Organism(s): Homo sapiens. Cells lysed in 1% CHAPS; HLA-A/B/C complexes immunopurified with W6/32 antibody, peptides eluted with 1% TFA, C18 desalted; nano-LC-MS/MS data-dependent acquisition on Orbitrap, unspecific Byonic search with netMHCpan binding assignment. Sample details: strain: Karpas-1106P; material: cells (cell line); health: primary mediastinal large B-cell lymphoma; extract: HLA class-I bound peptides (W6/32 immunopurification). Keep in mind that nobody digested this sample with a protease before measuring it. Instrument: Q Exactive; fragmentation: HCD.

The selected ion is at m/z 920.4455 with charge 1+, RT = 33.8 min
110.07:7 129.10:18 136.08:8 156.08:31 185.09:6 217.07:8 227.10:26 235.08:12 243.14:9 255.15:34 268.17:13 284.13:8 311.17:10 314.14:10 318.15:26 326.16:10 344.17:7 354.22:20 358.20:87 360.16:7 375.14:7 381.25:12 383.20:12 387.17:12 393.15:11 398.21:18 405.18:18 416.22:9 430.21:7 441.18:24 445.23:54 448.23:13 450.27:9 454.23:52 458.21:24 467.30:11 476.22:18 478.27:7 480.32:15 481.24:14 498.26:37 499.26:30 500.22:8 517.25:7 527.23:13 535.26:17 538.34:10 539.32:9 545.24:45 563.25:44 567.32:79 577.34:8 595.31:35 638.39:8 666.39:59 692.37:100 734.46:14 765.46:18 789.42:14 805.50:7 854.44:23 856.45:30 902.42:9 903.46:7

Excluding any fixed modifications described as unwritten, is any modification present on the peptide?
Yes, report oxidation on M3.

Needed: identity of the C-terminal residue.
Leucine or isoleucine, i.e. L/I.

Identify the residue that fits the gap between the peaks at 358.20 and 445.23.
That is a gap of 87.03, so it matches serine (S) (residue mass 87.03).

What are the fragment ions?
358.20 -> y(3); 445.23 -> y(4); 318.15 -> b(3); 405.18 -> b(4); 476.22 -> b(5); 563.25 -> b(6); 243.14 -> y(2)-H2O; 498.26 -> y(5)-H2O; 387.17 -> b(4)-H2O; 458.21 -> b(5)-H2O; 499.26 -> b(6)-CH4SO; 545.24 -> b(6)-H2O; 448.23 -> a(5); 535.26 -> a(6); 856.45 -> prec-CH4SO; 314.14 -> internal SPE; 393.15 -> internal M(ox)SAS

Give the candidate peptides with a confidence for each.
GLM(ox)SASPEL 0.99

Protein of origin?
4'-phosphopantetheine phosphatase (PANK4, Q9NVE7), residues 388 to 396.

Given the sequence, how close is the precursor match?
Calculation gives m/z 920.4394, hence an error of +6.7 ppm.

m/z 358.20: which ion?
The signal at m/z 358.20 is annotated y(3): the last 3 residues (PEL), charge 1+.